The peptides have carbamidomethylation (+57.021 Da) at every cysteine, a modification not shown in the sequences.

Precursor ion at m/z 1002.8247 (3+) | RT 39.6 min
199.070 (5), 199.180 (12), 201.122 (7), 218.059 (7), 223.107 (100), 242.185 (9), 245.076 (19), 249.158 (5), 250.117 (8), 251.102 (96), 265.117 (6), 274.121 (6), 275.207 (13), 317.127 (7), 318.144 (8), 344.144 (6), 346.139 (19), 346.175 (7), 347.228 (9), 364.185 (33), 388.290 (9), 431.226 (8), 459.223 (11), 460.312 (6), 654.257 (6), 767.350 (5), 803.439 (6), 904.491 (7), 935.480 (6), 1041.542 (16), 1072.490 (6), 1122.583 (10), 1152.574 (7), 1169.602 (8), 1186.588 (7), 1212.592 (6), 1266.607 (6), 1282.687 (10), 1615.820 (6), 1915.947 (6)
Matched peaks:
223.107: a2
242.185: int(IK)
245.076: int(DE)
251.102: b2
275.207: y2
344.144: int(DEV)
346.175: b3-18
364.185: b3
388.290: y3
803.439: y6
904.491: y7
1041.542: y8
1152.574: y9-17
1169.602: y9
1282.687: y10
1615.820: y13
Match: SYLIDEVSNAGLEDAFIQHTNWDIKK (fairly confident)
Monoisotopic mass: 3005.4771 Da
Protein: Uridine phosphorylase (Fjoh_2837, A5FG12)
Location: 143-168

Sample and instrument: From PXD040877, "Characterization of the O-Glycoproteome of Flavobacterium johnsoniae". The sample material stems from Flavobacterium johnsoniae UW101. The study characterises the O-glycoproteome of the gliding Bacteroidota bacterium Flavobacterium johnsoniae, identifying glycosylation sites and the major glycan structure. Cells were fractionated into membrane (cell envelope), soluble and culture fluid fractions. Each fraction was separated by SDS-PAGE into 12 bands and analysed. Sample details: strain: UW101; material: soluble fraction; extract: SDS-PAGE gel bands, trypsin digest. Digestion: trypsin. MS instrument: Orbitrap Fusion Lumos.